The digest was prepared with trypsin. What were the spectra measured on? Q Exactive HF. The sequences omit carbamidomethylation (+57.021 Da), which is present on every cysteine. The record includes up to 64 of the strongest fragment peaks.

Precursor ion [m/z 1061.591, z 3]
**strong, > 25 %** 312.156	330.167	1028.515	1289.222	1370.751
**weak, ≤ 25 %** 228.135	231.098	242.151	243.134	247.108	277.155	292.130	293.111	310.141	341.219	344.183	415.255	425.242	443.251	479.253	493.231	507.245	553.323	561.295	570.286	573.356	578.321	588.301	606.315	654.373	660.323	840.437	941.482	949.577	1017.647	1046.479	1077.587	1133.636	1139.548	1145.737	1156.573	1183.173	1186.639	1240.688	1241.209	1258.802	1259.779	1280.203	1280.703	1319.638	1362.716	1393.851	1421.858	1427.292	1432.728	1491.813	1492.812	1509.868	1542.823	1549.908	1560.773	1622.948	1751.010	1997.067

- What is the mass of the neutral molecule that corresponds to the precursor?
  Result 3181.751 Da; calc: (m/z − 1.00728) × 3.

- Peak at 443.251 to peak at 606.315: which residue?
  Gap: 163.064 | Match: tyrosine (Y) | Residue mass: 163.063

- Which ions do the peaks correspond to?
  internal TE: 231.098
internal IQ: 242.151
internal EL: 243.134
internal LY: 277.155
internal YQ: 292.130
b3-H2O: 312.156
b3: 330.167
internal TEL: 344.183
a4: 415.255
b4-H2O: 425.242
b4: 443.251
internal TELY: 507.245
y4: 553.323
y10-NH3^2: 570.286
a5: 578.321
b5-H2O: 588.301
b5: 606.315
y5: 654.373
y11^2: 660.323
y7: 840.437
y8: 941.482
y9: 1028.515
y19^2: 1133.636
y10-NH3: 1139.548
y10: 1156.573
y20^2: 1183.173
b10: 1186.639
y21^2: 1240.688
y22-H2O^2: 1280.203
y22-NH3^2: 1280.703
y22^2: 1289.222
y11: 1319.638
y23^2: 1370.751
y24^2: 1427.292
y12: 1432.728
y25^2: 1491.813
b13: 1509.868
y13: 1560.773
b14: 1622.948
b15: 1751.010
y17: 1997.067

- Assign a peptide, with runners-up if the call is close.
  #1 VTELYPN[Deamidated]VLRPLLIQIYQSTGETHQIR | almost certain, 99%

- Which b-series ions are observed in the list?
  b3, b4, b5, b10, b13, b14 and b15.

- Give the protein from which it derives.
  Vitellogenin B (A0A4Y5R7W2, Locusta migratoria), residues 213 to 239; the same sequence is also encoded elsewhere (other genes: 1).

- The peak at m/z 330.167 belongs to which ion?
  m/z: 330.167 | Ion: b3 | Description: the first 3 residues (VTE), charge 1+